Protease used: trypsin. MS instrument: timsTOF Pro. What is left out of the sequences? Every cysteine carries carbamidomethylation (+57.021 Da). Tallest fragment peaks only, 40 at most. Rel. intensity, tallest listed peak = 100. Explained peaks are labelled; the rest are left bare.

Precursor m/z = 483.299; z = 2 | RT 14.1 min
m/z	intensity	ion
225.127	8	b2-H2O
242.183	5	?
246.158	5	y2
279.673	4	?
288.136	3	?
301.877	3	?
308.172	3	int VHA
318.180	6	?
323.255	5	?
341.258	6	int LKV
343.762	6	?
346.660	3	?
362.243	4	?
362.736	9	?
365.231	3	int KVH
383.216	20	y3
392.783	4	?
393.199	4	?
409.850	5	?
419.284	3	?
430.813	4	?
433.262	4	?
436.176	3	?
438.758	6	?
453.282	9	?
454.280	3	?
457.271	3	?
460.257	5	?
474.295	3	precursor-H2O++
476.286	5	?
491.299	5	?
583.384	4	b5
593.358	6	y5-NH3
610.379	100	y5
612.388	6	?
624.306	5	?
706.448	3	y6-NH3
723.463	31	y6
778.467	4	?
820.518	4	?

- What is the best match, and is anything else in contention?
  1. [Acetyl]-SILKVHAR [0.98]

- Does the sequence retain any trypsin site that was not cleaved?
  Uncut after K4; total 1.

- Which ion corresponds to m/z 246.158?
  m/z 246.158, ion y2, the last 2 residues (AR), charge 1+.